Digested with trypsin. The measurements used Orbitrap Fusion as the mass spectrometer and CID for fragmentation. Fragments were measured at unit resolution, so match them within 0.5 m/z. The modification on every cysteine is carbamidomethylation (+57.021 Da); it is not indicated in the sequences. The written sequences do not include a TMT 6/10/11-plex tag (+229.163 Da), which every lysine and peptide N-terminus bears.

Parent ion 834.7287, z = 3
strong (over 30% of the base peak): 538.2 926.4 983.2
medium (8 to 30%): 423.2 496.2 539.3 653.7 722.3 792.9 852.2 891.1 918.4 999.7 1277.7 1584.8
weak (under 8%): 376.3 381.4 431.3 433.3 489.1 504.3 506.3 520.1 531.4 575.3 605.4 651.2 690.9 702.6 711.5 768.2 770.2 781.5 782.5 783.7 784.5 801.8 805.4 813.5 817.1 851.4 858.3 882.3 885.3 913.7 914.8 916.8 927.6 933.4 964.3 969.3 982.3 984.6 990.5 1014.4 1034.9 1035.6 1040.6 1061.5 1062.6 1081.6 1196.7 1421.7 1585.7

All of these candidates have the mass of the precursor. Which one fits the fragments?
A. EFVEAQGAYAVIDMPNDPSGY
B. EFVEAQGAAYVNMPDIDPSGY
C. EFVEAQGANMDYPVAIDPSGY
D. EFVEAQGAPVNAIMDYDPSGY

Option: C; peptide: EFVEAQGANMDYPVAIDPSGY. Compare the matched b and y ions: 8 for A, 9 for B, 15 for C and 8 for D.

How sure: secure, 99%
Explained peaks: {"423.2": "y4", "496.2": "b7++", "506.3": "b2", "520.1": "y5-H2O", "538.2": "y5", "539.3": "y5 iso1", "605.4": "b3", "651.2": "y6", "653.7": "b10++", "722.3": "y7", "792.9": "b12++", "805.4": "b5", "891.1": "b14++", "918.4": "y9", "926.4": "b15++", "933.4": "b6", "983.2": "b16++", "990.5": "b7", "1040.6": "b17++", "1061.5": "b8", "1062.6": "b8 iso1", "1081.6": "y10", "1421.7": "b11", "1584.8": "b12", "1585.7": "b12 iso1"}